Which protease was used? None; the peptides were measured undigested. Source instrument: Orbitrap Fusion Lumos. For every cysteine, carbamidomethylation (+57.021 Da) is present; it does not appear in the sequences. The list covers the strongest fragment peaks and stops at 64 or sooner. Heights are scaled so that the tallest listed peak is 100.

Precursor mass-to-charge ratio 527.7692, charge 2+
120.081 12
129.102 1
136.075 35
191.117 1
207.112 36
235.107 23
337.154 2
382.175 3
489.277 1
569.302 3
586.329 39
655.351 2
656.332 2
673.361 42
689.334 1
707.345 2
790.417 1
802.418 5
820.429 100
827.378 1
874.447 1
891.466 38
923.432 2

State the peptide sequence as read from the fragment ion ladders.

Neutral mass 1053.524 Da (precursor m/z 527.7692, 2+).

From the C-terminus, the y series, with water plus one proton (19.018) as its origin:
y? 489.277: +470.259 = a gap, not read here
y? 586.329: +97.052 = P
y? 673.361: +87.032 = S
y? 820.429: +147.068 = F
y? 891.466: +71.037 = A
Final y -> MH+: 163.07 = Y

Reading the b ions from the N-terminus, with a proton (1.007) as the start:
b2 235.107: +234.100 = a gap that may be A + Y, or F + S, or H + P (this step gives no order)
b3 382.175: +147.068 = F
b? 923.432: +541.257 = a gap, not read here
Remainder from the last b ion to MH+ minus water: 113.09 = L/I

Across the two ladders, b 923.432 to the complement of y 489.277: 357.17 = a gap, not read here

Combined: YAFSP<357.17>L. These steps give only the mass of each gap. Mass does not tell L from I, so L stands for either.

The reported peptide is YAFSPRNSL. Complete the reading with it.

Gap 357.17 -> RNS (357.176)
Peptide mass: 1053.524 Da (calculated).

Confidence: confident, 99%
Annotated peaks: 120.081: F immonium, 136.075: Y immonium, 207.112: a_2, 235.107: b_2, 382.175: b_3, 489.277: y_4, 569.302: y_5-NH3, 586.329: y_5, 655.351: y_6-H2O, 656.332: y_6-NH3, 673.361: y_6, 802.418: y_7-H2O, 820.429: y_7, 874.447: y_8-NH3, 891.466: y_8, 923.432: b_8